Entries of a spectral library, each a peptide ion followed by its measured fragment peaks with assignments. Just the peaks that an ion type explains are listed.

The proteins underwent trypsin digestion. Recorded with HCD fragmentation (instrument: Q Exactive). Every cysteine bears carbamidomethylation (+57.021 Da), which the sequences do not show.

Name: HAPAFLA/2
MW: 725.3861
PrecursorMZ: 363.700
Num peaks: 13
70.066 6 Imm-P
86.097 100 Imm-L/I
90.056 16 y1
110.072 5 Imm-H
120.081 26 Imm-F
169.097 4 internal AP
181.109 5 a2
203.139 8 y2
209.103 32 b2
316.165 7 internal PAF
377.193 21 b4
496.267 10 a5
524.261 29 b5
Posterior probability: 0.85

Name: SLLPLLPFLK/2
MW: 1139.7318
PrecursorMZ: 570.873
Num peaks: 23
86.097 58 Imm-L/I
129.102 4 y1-18
130.086 2 y1-17
147.112 6 y1
173.128 60 a2
183.149 14 internal LP-28
201.123 100 b2
211.144 19 internal LP
245.127 4 internal PF
260.196 5 y2
314.207 11 b3
324.228 8 internal LLP
358.210 7 internal LPF
407.266 2 y3
414.272 73 y7^2
470.814 8 y8^2
504.317 49 y4
568.345 6 internal PLLPF
617.400 20 y5
681.430 8 internal PLLPFL
730.484 15 y6
827.537 89 y7
940.619 9 y8
Posterior probability: 0.99